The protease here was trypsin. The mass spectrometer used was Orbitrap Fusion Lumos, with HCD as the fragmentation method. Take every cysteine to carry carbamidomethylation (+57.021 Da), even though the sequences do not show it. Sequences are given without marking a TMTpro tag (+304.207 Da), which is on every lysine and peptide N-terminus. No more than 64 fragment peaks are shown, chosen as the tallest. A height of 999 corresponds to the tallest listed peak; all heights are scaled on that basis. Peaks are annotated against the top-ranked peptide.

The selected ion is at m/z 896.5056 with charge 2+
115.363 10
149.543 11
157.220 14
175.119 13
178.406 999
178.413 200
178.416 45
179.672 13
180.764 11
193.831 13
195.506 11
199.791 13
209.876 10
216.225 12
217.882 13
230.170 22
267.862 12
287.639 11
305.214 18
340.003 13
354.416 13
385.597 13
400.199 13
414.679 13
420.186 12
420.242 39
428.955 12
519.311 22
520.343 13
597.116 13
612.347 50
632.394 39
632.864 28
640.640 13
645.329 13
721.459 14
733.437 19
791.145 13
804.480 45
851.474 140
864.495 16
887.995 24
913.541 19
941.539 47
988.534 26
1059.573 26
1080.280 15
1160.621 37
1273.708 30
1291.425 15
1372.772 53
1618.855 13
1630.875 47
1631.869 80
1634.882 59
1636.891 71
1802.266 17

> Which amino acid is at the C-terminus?
That is arginine (R).

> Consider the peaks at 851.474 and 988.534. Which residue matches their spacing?
Measured gap 137.060 versus residue mass 137.059: a match to histidine (H).

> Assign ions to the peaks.
m/z 175.119: y1 +R
m/z 612.347: y6
m/z 851.474: y9 +PAA
m/z 988.534: y10 +H
m/z 1059.573: y11 +A
m/z 1160.621: y12 +T
m/z 1273.708: y13 +L
m/z 1372.772: y14 +V
m/z 420.242: b1 +D
m/z 519.311: b2 +V
m/z 632.394: b3 +L
m/z 733.437: b4 +T
m/z 804.480: b5 +A
m/z 941.539: b6 +H
m/z 913.541: a6
m/z 887.995: parent-NH3++
m/z 305.214: whole tag

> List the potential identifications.
1. DVLTAHPAAPGPVSR	high

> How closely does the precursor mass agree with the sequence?
The theoretical value, m/z 896.5055, yields a relative error of +0.2 ppm.

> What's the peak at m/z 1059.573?
The peak at m/z 1059.573 comes from y11, that is, the last 11 residues (AHPAAPGPVSR), charge 1+.